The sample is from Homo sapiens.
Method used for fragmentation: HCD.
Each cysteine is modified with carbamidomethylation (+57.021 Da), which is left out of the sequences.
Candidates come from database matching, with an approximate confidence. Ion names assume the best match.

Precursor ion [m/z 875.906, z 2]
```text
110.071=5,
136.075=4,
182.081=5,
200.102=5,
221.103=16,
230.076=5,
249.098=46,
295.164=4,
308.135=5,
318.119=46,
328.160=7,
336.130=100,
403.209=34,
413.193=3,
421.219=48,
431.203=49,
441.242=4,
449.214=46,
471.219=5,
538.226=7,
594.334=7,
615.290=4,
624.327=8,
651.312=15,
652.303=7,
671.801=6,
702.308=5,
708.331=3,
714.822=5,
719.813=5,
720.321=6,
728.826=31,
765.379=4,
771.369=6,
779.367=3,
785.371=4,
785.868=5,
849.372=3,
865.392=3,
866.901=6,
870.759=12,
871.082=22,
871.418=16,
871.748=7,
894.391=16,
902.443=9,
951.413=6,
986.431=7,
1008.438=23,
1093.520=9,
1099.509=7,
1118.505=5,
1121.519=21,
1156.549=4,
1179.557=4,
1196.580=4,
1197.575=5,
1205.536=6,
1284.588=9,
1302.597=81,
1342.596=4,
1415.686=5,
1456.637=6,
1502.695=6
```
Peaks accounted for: 182.08 (y1 +Y) | 295.16 (y2 +L) | 652.30 (y7) | 765.38 (y8 +L) | 902.44 (y9 +H) | 1118.51 (y11 +SE) | 1205.54 (y12 +S) | 1302.60 (y13 +P) | 1415.69 (y14 +L) | 708.33 (y14++) | 1502.70 (y15 +S) | 249.10 (b2 +(pyro)-QH) | 336.13 (b3 +S) | 449.21 (b4 +L) | 720.32 (b7 +PSS) | 849.37 (b8 +E) | 986.43 (b9 +H) | 1099.51 (b10 +L) | 1156.55 (b11 +G) | 1342.60 (b13 +AD) | 671.80 (b13++) | 1456.64 (b15 +GG) | 728.83 (b15++) | 785.37 (b16++ +L) | 1284.59 (y13-H2O) | 318.12 (b3-H2O) | 431.20 (b4-H2O) | 615.29 (b6-H2O) | 702.31 (b7-H2O) | 719.81 (b15-H2O++) | 221.10 (a2) | 308.14 (a3) | 421.22 (a4) | 866.90 (prec-H2O++) | 230.08 (internal-DGG) | 538.23 (internal-PSSEH) | 651.31 (internal-PSSEHL) | 110.07 (imm. H) | 136.08 (imm. Y) | 785.87 (b16++ isotope)
Proposed peptide: (pyro)-QHSLPSSEHLGADGGLY
Match probability: 0.99
Elemental formula: C76H111N21O27; Source protein: NCK-interacting protein with SH3 domain (NCKIPSD, Q9NZQ3); Residues: 145-161; Organism: Homo sapiens